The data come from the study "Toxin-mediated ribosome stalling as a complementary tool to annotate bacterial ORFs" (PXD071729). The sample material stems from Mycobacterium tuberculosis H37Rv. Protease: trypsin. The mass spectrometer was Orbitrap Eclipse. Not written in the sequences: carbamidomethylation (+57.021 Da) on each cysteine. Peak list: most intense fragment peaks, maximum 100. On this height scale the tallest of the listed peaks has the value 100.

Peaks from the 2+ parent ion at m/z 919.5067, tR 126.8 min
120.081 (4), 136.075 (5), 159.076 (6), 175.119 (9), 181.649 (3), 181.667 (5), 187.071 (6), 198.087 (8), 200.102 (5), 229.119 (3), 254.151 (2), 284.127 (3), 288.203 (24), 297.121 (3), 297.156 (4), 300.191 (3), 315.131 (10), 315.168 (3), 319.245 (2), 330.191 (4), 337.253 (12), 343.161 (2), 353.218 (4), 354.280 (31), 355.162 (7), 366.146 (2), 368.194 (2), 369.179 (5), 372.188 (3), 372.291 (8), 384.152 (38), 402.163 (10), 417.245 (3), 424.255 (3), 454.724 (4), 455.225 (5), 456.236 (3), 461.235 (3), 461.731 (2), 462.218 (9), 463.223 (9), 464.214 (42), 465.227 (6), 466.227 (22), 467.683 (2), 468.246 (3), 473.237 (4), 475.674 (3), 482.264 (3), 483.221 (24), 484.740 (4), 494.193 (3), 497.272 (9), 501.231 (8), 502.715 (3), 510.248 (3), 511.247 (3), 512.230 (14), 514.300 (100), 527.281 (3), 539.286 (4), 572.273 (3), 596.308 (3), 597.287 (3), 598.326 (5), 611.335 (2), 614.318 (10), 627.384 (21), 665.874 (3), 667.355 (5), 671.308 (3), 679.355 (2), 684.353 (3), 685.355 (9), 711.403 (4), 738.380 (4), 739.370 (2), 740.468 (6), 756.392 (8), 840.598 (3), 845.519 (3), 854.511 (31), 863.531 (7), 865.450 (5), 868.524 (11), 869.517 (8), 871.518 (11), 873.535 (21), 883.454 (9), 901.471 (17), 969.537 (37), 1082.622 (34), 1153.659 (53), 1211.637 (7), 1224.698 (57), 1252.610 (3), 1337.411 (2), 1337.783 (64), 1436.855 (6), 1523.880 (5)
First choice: DAQSVLAAIDNLLPEIR (near certain, 99%)
Matched intensity: 61%
Cleavages seen: 15 of 16
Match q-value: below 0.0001
Taxon: Mycobacterium tuberculosis
Residues whose order the peaks leave open: D1-A2
Peak assignments: 175.119 -> y1 +R, 288.203 -> y2 +I, 417.245 -> y3 +E, 514.300 -> y4 +P, 627.384 -> y5 +L, 740.468 -> y6 +L, 854.511 -> y7 +N, 969.537 -> y8 +D, 1082.622 -> y9 +I, 1153.659 -> y10 +A, 1224.698 -> y11 +A, 1337.783 -> y12 +L, 1436.855 -> y13 +V, 1523.880 -> y14 +S, 187.071 -> b2 +DA, 315.131 -> b3 +Q, 402.163 -> b4 +S, 501.231 -> b5 +V, 614.318 -> b6 +L, 685.355 -> b7 +A, 756.392 -> b8 +A, 1211.637 -> b12, 497.272 -> y4-NH3, 297.121 -> b3-H2O, 384.152 -> b4-H2O, 483.221 -> b5-H2O, 596.308 -> b6-H2O, 597.287 -> b6-NH3, 738.380 -> b8-H2O, 739.370 -> b8-NH3, 159.076 -> a2, 473.237 -> a5, 200.102 -> internal-AQ, 229.119 -> internal-ID, 297.156 -> internal-QSV-H2O, 300.191 -> internal-SVL, 315.168 -> internal-QSV, 343.161 -> internal-IDN